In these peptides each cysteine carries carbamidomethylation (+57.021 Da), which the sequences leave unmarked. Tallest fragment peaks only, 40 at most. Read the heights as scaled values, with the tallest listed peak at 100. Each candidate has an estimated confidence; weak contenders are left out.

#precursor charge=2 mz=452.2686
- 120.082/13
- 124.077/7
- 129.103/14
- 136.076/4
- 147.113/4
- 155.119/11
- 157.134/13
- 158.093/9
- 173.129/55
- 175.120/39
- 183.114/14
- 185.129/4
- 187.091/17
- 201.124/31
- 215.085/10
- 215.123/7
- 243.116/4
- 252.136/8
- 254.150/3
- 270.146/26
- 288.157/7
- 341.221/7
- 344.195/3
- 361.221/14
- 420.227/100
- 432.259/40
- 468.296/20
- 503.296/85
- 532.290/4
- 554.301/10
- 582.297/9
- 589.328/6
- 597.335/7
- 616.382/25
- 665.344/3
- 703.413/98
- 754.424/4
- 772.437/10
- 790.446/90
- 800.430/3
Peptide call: ISSLAASVR
Certainty: 0.99
Alternative assignments: n/a
Calculated mass: 902.5185 Da; Precursor mass error: +4.6 ppm; Intensity explained: 67%; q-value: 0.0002; Order taken from the database: S7-V8
Fragment annotation: 157.134 int LA-28, 158.093 y1-17, 173.129 a2, 175.120 y1, 183.114 b2-18, 185.129 int LA, 201.124 b2, 270.146 b3-18, 288.157 b3, 344.195 y3-17, 361.221 y3, 432.259 y4, 503.296 y5, 616.382 y6, 703.413 y7, 772.437 y8-18, 790.446 y8

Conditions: Biological source: Arabidopsis thaliana. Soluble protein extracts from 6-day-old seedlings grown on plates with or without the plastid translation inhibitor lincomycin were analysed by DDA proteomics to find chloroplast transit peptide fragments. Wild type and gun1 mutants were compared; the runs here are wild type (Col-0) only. Experimental condition: strain: Col-0; genotype: wild type; material: seedlings (cotyledons); treatment: none (no lincomycin); time: 6 days after sowing; extract: soluble protein fraction. The protein sample was treated with trypsin for digestion. Data were collected on Q Exactive.